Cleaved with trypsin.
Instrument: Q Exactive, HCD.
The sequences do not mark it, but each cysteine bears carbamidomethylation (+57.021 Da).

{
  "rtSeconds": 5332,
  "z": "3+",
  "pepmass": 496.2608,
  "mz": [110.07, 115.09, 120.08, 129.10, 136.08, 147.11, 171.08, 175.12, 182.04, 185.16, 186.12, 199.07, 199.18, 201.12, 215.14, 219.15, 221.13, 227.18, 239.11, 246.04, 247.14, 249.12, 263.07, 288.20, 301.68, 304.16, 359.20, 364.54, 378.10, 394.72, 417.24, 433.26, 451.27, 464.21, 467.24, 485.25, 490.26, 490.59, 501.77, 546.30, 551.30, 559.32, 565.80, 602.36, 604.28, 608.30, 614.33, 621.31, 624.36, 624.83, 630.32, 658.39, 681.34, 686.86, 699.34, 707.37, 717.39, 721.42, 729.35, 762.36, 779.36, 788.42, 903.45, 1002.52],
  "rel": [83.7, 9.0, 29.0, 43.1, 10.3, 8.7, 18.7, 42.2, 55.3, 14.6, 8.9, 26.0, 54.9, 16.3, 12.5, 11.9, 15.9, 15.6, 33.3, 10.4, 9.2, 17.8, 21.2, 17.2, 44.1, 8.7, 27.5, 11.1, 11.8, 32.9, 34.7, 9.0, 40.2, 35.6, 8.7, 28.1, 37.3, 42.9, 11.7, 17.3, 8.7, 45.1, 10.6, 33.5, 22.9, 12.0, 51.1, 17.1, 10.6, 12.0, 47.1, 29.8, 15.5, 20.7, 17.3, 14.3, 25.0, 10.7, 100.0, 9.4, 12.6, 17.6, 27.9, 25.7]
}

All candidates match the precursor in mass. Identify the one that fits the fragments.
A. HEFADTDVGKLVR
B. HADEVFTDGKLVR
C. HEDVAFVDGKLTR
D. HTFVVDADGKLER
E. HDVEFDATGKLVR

D, sequence HTFVVDADGKLER.

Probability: 99%
Identified fragments: 175.12: y1+ | 304.16: y2+ | 417.24: y3+ | 602.36: y5+ | 301.68: y5++ | 717.39: y6+ | 359.20: y6++ | 788.42: y7+ | 394.72: y7++ | 903.45: y8+ | 1002.52: y9+ | 501.77: y9++ | 551.30: y10++ | 624.83: y11++ | 239.11: b2+ | 485.25: b4+ | 699.34: b6+ | 467.24: b4-H2O+ | 681.34: b6-H2O+ | 490.26: parent-H2O+++ | 186.12: int GK | 219.15: int FV-CO | 221.13: int TF-CO | 247.14: int FV | 249.12: int TF | 110.07: imm H | 120.08: imm F | 490.59: parent-H2O+++ 13C
Probable co-eluting peptide: DM[+15.9949]DYYLR, 2+, precursor 496.21. Ions: 263.07: b2+ | 288.20: y2+ | 378.10: b3+ | 451.27: y3+ | 614.33: y4+ | 729.35: y5+